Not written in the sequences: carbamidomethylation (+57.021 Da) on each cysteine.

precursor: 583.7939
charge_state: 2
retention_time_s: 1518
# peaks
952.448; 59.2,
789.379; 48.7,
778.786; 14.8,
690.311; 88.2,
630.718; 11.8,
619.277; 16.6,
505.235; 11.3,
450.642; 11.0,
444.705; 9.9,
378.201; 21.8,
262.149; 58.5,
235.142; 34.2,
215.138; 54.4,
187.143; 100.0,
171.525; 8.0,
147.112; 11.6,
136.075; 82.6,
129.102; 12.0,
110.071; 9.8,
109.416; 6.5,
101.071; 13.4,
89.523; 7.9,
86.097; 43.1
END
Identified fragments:
y2 262.149
y5 505.235
y6 619.277
y7 690.311
y8 789.379
y9 952.448
b2 215.138
b3 378.201
a2 187.143
imm L/I 86.097
imm Y 136.075
Possible peptides:
1. TLYVANAGDSR 99%
Molecular formula: C49H79N15O18
Calculated mass: 1165.5728 Da
Precursor mass error: +0.4 ppm
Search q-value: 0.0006
Observed mass: 1165.573 Da
Order not fixed by the main ion series: T1-L2, A7-D9, S10-R11

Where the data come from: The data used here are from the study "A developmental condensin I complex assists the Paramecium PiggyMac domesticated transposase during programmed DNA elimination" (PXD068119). This sample is of Paramecium tetraurelia origin. Peptides were produced with trypsin as the protease. Acquisition was done on timsTOF Pro 2.